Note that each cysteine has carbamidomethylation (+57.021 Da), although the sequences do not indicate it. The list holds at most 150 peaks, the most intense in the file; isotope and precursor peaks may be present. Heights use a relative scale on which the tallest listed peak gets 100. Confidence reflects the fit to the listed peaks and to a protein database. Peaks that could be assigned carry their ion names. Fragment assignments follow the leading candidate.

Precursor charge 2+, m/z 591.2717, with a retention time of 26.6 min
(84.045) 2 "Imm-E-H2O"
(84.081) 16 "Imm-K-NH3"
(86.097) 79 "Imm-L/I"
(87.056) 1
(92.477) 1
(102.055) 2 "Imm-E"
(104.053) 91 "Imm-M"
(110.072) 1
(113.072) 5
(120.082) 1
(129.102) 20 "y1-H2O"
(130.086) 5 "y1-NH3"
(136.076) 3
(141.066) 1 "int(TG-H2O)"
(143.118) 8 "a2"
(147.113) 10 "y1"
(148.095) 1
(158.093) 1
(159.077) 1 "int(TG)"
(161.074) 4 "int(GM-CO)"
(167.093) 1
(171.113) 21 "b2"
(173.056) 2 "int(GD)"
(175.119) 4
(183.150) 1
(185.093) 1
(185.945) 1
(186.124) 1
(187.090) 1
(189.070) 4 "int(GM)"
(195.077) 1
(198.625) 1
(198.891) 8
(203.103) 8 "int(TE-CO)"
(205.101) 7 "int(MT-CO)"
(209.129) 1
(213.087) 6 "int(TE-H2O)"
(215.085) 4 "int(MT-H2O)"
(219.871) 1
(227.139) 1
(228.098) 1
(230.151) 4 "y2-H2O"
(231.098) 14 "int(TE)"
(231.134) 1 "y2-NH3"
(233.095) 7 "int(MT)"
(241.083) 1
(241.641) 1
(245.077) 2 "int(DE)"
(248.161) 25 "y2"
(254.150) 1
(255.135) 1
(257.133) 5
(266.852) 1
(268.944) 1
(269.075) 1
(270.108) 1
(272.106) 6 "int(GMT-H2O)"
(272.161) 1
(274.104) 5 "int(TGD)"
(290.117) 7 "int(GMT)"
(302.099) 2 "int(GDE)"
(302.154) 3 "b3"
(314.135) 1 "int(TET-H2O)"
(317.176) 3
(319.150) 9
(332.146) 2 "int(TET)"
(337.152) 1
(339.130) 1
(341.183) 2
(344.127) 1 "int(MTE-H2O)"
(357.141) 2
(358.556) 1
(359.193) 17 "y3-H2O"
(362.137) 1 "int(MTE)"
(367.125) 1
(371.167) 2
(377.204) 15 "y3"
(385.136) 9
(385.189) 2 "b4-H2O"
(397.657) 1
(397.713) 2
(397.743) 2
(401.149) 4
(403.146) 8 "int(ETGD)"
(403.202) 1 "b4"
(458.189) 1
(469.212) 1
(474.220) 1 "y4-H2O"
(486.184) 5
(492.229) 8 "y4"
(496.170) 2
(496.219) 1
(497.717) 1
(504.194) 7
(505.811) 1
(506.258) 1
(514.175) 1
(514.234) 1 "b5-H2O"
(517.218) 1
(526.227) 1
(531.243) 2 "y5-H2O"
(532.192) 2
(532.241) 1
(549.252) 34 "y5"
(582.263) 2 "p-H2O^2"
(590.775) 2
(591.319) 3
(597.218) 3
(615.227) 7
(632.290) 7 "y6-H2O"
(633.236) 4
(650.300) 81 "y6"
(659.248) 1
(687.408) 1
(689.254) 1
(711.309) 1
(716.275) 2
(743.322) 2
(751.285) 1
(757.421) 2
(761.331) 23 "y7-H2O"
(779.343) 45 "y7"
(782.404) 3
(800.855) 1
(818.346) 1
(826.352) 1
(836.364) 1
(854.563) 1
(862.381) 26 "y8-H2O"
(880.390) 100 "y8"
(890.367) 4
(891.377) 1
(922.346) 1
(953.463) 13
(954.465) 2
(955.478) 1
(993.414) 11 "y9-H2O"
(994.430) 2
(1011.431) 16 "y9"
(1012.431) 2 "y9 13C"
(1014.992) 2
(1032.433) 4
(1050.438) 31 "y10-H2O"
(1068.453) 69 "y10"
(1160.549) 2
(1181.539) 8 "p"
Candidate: LGMTETGDETK (firm, 99%)
Mods: none
Calculated monoisotopic mass: 1180.5282 Da
Intensity explained: 83%
Bond coverage: 10 of 10
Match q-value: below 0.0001
Observed mass: 1180.529 Da
Stretches of unproven order: none

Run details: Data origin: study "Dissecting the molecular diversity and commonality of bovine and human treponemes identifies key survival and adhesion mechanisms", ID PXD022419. Sample conditions: organism: Treponema phagedenis; material: cell pellet. The digestion used trypsin. Instrument of acquisition: Q Exactive.